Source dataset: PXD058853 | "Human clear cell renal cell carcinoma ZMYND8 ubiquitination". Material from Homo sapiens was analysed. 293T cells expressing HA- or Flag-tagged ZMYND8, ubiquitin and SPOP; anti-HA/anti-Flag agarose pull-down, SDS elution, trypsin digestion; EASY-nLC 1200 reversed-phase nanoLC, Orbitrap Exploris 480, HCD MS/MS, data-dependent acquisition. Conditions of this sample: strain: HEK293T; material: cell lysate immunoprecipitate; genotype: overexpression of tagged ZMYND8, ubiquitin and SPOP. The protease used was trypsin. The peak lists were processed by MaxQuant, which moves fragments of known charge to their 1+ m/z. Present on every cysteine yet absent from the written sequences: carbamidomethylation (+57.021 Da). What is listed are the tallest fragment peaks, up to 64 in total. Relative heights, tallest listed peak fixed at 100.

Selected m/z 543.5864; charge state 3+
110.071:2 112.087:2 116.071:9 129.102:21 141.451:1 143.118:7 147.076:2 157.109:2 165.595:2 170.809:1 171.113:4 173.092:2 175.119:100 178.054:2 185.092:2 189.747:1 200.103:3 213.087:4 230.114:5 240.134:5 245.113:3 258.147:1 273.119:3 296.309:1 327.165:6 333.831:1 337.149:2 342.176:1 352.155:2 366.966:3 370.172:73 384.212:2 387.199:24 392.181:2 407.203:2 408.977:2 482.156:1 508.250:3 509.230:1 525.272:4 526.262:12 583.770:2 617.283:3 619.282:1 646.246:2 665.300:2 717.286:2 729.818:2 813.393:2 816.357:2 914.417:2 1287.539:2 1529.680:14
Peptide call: VAEYHSEPVEDEKP
Confidence: very likely, 90%
Modifications: none | Elemental formula: C71H105N17O27 | Calculated mass: 1627.7366 Da | Explained intensity: 14% | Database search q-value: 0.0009 | Protein match: Probable ATP-dependent RNA helicase DDX6 (DDX6, P26196) | Position in protein: 470-483 | Taxon: Homo sapiens | Measured neutral mass: 1627.737 Da | Cleavage: one end was not made by the enzyme | Residues the ladder does not order: H5-E7, P8-V9, E10-K13
Peak annotations:
110.07: immonium H
116.07: y1
143.12: a2
171.11: b2
407.20: y7++
583.77: y10++
617.28: y5
665.30: y11++
729.82: y12++
813.39: y7
816.36: b7
1529.68: y13